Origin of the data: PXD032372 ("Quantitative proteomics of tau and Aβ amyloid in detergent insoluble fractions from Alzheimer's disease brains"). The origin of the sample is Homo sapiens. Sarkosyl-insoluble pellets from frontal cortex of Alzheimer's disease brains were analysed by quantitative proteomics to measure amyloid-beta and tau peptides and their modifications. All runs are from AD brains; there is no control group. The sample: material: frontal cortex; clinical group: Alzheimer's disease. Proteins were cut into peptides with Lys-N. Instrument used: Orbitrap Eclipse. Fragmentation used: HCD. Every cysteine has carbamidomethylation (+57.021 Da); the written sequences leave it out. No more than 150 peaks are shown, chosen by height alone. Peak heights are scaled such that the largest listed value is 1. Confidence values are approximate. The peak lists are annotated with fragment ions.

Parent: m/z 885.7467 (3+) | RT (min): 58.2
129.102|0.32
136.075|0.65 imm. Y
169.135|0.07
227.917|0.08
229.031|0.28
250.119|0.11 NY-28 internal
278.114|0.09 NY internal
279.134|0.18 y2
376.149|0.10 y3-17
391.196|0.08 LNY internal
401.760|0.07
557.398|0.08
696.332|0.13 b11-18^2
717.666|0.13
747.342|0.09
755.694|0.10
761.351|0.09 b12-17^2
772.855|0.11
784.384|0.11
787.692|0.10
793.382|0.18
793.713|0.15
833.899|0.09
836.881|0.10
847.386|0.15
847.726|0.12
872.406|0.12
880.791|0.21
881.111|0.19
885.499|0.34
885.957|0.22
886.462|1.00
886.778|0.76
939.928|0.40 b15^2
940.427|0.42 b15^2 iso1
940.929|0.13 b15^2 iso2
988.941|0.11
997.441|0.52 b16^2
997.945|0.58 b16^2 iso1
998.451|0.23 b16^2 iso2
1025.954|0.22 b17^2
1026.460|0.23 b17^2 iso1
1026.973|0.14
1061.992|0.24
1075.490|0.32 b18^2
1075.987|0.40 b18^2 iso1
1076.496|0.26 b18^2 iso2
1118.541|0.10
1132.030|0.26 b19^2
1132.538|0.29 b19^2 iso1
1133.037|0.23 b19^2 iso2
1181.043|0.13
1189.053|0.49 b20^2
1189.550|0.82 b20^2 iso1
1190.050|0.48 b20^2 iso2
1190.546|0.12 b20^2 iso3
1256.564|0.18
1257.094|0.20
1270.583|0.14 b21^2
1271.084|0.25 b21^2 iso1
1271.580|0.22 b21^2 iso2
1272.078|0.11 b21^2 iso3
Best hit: KNDVCRPGRYYEQPDN(+0.98)GVLNYP
Estimated confidence: 0.90
Modifications: deamidation on N16; Formula: C115H171N33O38S; Theoretical neutral mass: 2654.2183 Da; Error: -0.0 ppm; Matched intensity: 58%; Cleavages seen: 7 of 21; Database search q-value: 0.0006